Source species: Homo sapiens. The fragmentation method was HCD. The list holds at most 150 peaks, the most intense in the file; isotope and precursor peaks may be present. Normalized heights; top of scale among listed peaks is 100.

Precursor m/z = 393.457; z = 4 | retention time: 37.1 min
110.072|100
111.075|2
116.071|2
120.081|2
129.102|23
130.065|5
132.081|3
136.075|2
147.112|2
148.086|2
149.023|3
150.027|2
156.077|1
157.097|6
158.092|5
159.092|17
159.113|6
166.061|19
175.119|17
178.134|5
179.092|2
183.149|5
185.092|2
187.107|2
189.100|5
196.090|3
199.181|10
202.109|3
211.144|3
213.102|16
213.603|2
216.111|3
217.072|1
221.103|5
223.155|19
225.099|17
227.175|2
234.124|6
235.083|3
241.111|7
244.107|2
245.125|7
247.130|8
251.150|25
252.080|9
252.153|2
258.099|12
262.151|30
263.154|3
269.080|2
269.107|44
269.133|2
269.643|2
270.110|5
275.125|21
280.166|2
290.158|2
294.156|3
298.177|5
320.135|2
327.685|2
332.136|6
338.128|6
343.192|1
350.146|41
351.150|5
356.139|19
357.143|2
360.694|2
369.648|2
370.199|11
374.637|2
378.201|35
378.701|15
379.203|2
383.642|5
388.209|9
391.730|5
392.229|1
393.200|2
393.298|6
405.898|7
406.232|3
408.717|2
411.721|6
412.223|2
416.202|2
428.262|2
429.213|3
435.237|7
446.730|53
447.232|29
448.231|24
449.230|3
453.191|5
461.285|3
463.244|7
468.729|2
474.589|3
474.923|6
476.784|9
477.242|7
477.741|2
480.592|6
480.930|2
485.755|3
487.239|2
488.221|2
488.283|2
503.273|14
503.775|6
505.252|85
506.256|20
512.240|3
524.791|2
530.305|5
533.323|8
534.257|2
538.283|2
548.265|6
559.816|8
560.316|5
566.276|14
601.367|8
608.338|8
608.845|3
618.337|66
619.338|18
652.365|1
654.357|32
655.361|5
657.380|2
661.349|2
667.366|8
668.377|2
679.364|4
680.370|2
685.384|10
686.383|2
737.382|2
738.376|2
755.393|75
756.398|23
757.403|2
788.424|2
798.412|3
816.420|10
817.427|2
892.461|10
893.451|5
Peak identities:
  175.119 y1+
  262.151 y2+
  505.252 y4+
  618.337 y5+
  755.393 y6+
  378.201 y6++
  892.461 y7+
  446.730 y7++
  503.273 y8++
  559.816 y9++
  608.338 y10++
  405.898 y10+++
  480.592 y12+++
  269.107 b2+
  356.139 b3+
  453.191 b4+
  566.276 b5+
  679.364 b6+
  816.420 b7+
  408.717 b7++
  477.242 b8++
  158.092 y1-NH3+
  245.125 y2-NH3+
  487.239 y4-H2O+
  488.221 y4-NH3+
  737.382 y6-H2O+
  738.376 y6-NH3+
  338.128 b3-H2O+
  548.265 b5-H2O+
  661.349 b6-H2O+
  798.412 b7-H2O+
  241.111 a2+
  538.283 a5+
  788.424 a7+
  157.097 internal-SP-CO
  183.149 internal-PL-CO
  185.092 internal-SP
  199.181 internal-LI-CO
  211.144 internal-PL
  223.155 internal-IH-CO
  225.099 internal-HS
  227.175 internal-LI
  244.107 internal-GW
  247.130 internal-HH-CO
  251.150 internal-IH
  275.125 internal-HH
  280.166 internal-SPL-H2O
  298.177 internal-SPL
  388.209 internal-IHH
  435.237 internal-HSPL
  461.285 internal-PLIH
  110.072 H immonium
  159.092 W immonium
  111.075 H immonium iso1
  252.153 internal-IH iso1
  263.154 y2+ iso1
  270.110 b2+ iso1
  357.143 b3+ iso1
  378.701 y6++ iso1
  379.203 y6++ iso2
  406.232 y10+++ iso1
  447.232 y7++ iso1
  477.741 b8++ iso1
  480.930 y12+++ iso1
  503.775 y8++ iso1
  506.256 y4+ iso1
  560.316 y9++ iso1
  608.845 y10++ iso1
  619.338 y5+ iso1
  680.370 b6+ iso1
  756.398 y6+ iso1
  757.403 y6+ iso2
  817.427 b7+ iso1
Top candidate: MHSPLIHHIGWSR
Conf.: 99%
Cleavages seen: 11 of 12